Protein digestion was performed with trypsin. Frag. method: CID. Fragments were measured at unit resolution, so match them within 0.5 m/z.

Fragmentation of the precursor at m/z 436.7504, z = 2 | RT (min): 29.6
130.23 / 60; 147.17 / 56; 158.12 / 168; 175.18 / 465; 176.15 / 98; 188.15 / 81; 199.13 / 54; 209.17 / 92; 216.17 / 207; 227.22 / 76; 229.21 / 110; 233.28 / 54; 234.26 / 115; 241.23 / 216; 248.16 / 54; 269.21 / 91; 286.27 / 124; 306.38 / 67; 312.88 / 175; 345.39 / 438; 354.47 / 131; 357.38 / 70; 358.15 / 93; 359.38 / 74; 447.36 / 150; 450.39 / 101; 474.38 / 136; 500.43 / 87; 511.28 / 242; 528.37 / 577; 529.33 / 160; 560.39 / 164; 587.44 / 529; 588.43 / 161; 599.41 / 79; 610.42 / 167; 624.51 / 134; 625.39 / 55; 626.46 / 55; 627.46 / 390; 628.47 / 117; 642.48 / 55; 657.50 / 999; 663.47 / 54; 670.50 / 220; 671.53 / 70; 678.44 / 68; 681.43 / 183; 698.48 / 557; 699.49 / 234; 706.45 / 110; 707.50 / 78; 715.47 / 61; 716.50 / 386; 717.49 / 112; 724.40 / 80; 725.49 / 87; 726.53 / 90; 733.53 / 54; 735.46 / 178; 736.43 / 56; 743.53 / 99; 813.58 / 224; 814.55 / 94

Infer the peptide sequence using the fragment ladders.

For precursor m/z 436.7504 and charge 2+: neutral mass 871.486 Da.

Stepping through the y ions from the C-terminus, beginning from water plus a proton (19.018):
y1 175.18: +156.16 = R
y3 345.39: +170.21 = a gap that may be A + V, or G + L/I (this step gives no order)
y4 474.38: +128.99 = E
y5 587.44: +113.06 = L/I
y6 716.50: +129.06 = E
Step from the final y ion to the whole peptide (MH+): 155.99 = R

From the N-terminus, the b series, with one proton (1.007) as its origin:
b2 286.27: +285.26 = a gap that may be E + R, or V + W (this step gives no order)
b4 528.37: +242.10 = a gap that may be E + L/I, or K/Q + N (this step gives no order)
b5 627.46: +99.09 = V
b6 698.48: +71.02 = A
Between the last b ion and the whole peptide (MH+ - H2O): 156.00 = R

We match the spectrum to REIEVAR, calculated mass 871.488 Da. Note that the steps do not separate L from I.

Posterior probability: 0.99
Matched peaks: y1 +R 175.18, y3 +VA 345.39, y4 +E 474.38, y5 +I 587.44, y6 +E 716.50, b2 +RE 286.27, b4 +IE 528.37, b5 +V 627.46, b6 +A 698.48, b2-NH3 269.21, b4-NH3 511.28, b5-NH3 610.42, b6-NH3 681.43, a5 599.41, a6 670.50, b4 isotope 529.33, y5 isotope 588.43, b5 isotope 628.47, y6 isotope 717.49